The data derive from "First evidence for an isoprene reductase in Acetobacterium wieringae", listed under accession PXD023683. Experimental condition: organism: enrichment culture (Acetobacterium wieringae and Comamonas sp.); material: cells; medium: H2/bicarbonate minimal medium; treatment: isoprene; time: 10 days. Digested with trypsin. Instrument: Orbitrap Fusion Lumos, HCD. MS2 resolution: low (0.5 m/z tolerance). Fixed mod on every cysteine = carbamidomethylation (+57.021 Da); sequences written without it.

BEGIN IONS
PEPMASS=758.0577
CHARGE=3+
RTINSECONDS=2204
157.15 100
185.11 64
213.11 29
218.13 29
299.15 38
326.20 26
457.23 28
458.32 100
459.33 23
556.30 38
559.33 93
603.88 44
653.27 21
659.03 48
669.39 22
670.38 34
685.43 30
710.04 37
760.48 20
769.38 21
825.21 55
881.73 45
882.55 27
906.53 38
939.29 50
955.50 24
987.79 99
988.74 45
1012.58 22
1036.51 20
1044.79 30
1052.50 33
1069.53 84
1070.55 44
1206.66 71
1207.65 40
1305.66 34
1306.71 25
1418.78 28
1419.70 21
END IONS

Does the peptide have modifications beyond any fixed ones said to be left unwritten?
None to report.

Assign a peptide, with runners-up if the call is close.
AINPDIMVIVHGGPVAEPEDAK [confident, 99%]

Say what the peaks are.
157.15: a(2), 185.11: b(2), 218.13: y(2), 299.15: b(3), 559.33: y(5), 603.88: y(12) 2+, 653.27: y(13) 2+, 659.03: y(19) 3+, 710.04: y(14) 2+, 825.21: y(16) 2+, 881.73: y(17) 2+, 939.29: y(18) 2+, 955.50: y(9), 987.79: y(19) 2+, 1012.58: y(10), 1044.79: y(20) 2+, 1069.53: y(11), 1070.55: y(11) 13C, 1206.66: y(12), 1207.65: y(12) 13C, 1305.66: y(13), 1306.71: y(13) 13C, 1418.78: y(14), 1419.70: y(14) 13C

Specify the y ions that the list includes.
y2, y5, y9, y10, y11, y12, y13, y14, y16, y17, y18, y19 and y20.